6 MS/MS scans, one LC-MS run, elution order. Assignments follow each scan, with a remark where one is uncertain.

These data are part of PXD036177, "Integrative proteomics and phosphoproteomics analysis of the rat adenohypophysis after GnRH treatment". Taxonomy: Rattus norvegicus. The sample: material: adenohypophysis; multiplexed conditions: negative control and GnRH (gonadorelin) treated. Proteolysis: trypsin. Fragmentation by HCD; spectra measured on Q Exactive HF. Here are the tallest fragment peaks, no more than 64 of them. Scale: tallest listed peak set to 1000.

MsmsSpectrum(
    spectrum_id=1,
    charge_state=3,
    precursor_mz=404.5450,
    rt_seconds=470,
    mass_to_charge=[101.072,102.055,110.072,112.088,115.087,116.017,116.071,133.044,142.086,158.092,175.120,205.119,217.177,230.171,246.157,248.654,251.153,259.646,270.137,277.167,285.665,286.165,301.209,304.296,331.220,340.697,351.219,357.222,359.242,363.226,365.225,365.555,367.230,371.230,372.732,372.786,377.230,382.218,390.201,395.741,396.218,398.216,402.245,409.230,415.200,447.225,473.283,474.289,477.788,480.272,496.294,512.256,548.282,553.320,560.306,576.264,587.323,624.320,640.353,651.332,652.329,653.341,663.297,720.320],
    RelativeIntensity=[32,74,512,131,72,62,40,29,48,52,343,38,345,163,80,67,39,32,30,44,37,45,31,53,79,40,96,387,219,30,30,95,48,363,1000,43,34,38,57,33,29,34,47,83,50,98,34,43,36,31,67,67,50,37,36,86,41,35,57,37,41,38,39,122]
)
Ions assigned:
m/z 110.07: imm(H)
m/z 112.09: imm(R-NH3)
m/z 133.04: imm(C(cam))
m/z 158.09: y1-NH3
m/z 175.12: y1
m/z 205.12: y3²⁺
m/z 230.17: intact tag
m/z 331.22: b1
m/z 409.23: y3
m/z 480.27: y4
m/z 560.31: a3
m/z 624.32: y6
Possible sequences:
  (tmt)-TPC(cam)GSAPHR: 0.40

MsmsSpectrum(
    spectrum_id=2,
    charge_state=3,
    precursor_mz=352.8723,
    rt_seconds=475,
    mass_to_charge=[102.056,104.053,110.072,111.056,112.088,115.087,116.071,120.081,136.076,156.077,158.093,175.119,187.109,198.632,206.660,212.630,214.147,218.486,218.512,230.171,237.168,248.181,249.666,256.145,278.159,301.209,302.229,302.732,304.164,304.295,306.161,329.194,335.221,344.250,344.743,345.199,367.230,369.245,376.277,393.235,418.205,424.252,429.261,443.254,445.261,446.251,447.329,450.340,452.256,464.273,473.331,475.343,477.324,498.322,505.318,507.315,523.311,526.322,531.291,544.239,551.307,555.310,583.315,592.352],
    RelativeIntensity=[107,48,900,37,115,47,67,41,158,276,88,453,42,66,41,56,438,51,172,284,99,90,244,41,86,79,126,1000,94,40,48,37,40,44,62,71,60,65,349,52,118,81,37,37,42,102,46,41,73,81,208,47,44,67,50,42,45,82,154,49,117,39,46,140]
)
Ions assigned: no assignments
Possible sequences: no peptide assigned

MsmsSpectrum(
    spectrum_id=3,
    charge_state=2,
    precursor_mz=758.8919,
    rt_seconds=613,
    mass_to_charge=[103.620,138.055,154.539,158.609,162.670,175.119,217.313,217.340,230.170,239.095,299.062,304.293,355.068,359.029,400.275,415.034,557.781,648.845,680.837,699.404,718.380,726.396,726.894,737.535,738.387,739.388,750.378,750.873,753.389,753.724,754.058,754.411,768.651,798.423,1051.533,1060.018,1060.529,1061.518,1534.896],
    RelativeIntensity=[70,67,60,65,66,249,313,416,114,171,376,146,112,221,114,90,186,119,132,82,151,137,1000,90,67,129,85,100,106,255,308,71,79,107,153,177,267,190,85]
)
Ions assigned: no assignments
Possible sequences: not identified

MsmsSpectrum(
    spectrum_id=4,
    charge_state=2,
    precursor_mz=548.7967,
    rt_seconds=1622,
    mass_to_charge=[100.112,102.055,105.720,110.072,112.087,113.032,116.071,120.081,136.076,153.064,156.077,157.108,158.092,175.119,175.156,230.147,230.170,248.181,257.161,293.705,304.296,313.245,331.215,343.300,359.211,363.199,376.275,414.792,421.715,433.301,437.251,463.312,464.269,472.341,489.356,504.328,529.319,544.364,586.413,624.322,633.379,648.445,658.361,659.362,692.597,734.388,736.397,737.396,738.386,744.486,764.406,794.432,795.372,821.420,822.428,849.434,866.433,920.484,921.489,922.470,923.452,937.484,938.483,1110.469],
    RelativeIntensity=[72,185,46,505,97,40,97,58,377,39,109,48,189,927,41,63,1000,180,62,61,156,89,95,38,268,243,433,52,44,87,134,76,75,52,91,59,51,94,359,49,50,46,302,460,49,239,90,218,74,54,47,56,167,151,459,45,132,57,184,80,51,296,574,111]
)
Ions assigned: no assignments
Possible sequences: no reliable match
Seems to contain ions of: (tmt)-EIGEYVR [z=2] - y1 175.12, y3 437.25, b3 529.32, b4 658.36, y6 736.40, b5 821.42

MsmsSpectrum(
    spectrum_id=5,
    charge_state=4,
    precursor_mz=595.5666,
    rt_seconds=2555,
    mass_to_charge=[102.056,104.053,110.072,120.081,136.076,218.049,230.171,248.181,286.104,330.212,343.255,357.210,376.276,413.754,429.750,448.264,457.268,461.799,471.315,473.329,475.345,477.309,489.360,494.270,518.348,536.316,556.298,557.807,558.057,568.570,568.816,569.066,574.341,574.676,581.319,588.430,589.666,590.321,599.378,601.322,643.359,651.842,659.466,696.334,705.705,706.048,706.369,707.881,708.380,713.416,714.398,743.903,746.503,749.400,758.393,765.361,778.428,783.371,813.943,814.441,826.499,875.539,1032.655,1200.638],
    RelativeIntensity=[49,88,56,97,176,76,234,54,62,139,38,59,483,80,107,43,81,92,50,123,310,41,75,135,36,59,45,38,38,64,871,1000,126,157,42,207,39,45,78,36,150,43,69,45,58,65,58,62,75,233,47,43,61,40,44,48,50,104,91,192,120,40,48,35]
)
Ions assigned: no assignments
Possible sequences: unidentified

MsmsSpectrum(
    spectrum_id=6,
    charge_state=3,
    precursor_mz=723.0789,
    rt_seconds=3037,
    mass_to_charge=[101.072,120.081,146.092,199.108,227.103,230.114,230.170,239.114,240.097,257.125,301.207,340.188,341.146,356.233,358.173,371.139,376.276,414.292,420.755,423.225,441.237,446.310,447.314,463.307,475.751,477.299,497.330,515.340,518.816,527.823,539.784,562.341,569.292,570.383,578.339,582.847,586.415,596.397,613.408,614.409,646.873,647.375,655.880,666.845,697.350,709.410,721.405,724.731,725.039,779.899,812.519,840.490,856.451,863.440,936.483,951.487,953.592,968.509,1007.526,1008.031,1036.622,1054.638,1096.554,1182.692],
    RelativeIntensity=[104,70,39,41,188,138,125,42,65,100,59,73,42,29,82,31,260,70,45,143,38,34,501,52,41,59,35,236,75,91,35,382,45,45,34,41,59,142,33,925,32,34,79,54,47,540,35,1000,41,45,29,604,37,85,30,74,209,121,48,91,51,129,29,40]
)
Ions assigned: no assignments
Possible sequences: none found